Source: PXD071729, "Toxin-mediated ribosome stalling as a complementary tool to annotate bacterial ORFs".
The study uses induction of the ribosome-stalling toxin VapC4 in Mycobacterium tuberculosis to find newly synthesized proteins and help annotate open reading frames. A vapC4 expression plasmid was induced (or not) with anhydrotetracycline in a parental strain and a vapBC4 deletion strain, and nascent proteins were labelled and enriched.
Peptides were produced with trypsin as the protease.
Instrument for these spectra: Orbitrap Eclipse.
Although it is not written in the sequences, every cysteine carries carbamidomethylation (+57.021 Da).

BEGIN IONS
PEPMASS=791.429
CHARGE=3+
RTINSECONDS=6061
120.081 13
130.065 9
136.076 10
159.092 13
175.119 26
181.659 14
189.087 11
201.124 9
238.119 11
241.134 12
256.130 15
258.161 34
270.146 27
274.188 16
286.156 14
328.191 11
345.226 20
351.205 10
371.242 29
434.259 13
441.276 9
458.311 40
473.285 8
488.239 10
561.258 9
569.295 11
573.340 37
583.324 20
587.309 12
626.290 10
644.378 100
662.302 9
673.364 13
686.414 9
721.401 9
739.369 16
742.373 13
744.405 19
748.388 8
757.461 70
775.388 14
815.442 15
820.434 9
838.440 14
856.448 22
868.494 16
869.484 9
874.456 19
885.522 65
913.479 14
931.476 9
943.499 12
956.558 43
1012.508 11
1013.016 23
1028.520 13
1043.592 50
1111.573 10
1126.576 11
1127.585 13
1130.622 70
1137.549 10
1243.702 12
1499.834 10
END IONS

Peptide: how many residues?
24 residues.

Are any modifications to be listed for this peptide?
No modifications to list.

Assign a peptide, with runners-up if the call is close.
STVSGETLVGPTLSSAQLADLAVR
ID confidence: 99%

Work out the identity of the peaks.
  175.119 y1 +R
  274.188 y2 +V
  345.226 y3 +A
  458.311 y4 +L
  573.340 y5 +D
  644.378 y6 +A
  757.461 y7 +L
  885.522 y8 +Q
  956.558 y9 +A
  1043.592 y10 +S
  1130.622 y11 +S
  1243.702 y12 +L
  721.401 y14++ +PT
  189.087 b2 +ST
  561.258 b6
  662.302 b7 +T
  775.388 b8 +L
  874.456 b9 +V
  931.476 b10 +G
  1028.520 b11 +P
  868.494 y8-NH3
  434.259 y8-H2O++
  270.146 b3-H2O
  856.448 b9-H2O
  913.479 b10-H2O
  1111.573 b12-H2O
  201.124 int(TV)
  238.119 int(GPT-H2O)
  256.130 int(GPT)

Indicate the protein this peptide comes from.
Uncharacterized protein Rv2567 (Rv2567, P9WL97), residues 409 to 432.

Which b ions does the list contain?
b2, b6, b7, b8, b9, b10 and b11.